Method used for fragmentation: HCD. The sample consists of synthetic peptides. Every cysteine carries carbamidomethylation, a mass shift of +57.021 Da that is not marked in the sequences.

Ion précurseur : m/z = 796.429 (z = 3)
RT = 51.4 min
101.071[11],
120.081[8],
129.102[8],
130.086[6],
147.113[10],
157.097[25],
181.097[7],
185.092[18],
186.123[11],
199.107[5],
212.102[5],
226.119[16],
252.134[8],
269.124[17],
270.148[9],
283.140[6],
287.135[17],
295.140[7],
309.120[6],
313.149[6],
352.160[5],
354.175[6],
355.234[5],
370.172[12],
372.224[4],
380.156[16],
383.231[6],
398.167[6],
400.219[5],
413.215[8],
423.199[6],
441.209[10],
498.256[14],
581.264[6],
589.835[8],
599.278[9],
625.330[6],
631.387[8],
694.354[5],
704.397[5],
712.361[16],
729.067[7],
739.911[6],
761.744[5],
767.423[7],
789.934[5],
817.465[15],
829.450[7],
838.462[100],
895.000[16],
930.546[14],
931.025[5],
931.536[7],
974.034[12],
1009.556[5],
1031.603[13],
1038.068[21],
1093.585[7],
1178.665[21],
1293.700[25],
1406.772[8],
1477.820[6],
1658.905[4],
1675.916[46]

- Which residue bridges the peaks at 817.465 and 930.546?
  The gap comes to 113.081. The residue that fits is leucine or isoleucine (L/I), residue mass 113.084.

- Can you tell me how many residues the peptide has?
  It contains 22 residues.

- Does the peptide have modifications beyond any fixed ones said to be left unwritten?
  No modifications to list.

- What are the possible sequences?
    SPQGASAIPTAIDFTLWRQSIK (0.99)

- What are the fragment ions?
  y14^2 838.462, y14 1675.916, a2 157.097, y10 1293.700, y9 1178.665, y19^2 1038.068, b2 185.092, int(GASA) 287.135, int(PQ) 226.119, b8 712.361, y15^2 895.000, y6 817.465, y7 930.546, int(PTAID) 498.256, y8 1031.603, y17^2 974.034, b4 370.172, immonium Q 101.071, y1 147.113, b5 441.209, b7 599.278, y11 1406.772, y9^2 589.835, y5 631.387, immonium F 120.081, y1-H2O 129.102, a5 413.215, y14-H2O^2 829.450, int(PT-H2O) 181.097, y20-NH3^2 1093.585, b3-H2O 295.140, b7-H2O 581.264, int(PQGA) 354.175, int(AIPT) 383.231, b3 313.149, int(PQG) 283.140, y12 1477.820, b5-H2O 423.199, y1-NH3 130.086, y13^2 789.934, y18^2 1009.556, b8-H2O 694.354, int(PT) 199.107, b4-H2O 352.160, y14-NH3 1658.905

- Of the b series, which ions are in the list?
  b2, b3, b4, b5, b7 and b8.

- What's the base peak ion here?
  m/z 838.462 corresponds to y14^2, i.e. the last 14 residues (PTAIDFTLWRQSIK), charge 2+.